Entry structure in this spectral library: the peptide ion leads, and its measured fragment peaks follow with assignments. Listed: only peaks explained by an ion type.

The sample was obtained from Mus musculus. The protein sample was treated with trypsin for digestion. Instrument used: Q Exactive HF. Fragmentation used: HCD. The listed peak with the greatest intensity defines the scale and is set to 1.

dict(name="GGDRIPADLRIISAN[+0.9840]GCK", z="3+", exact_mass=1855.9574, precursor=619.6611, mz_values=[129.102,130.086,147.113,250.121,307.143,386.181,526.289,529.295,538.301,613.660,639.366,679.867,718.404,775.919,782.380,804.432,806.403,855.931], intensity_values=[0.282,0.130,0.237,0.030,0.242,0.038,0.048,0.059,1.000,0.052,0.030,0.058,0.038,0.356,0.795,0.102,0.036,0.103], label=["y1-H2O","y1-NH3","y1","y2","y3","b4","b10^2+","y10-H2O^2+","y10^2+","precursor-H2O^3+","b12^2+","y13^2+","b14^2+","b15^2+","b8","b16^2+","y8","b17^2+"])
Posterior probability: 99%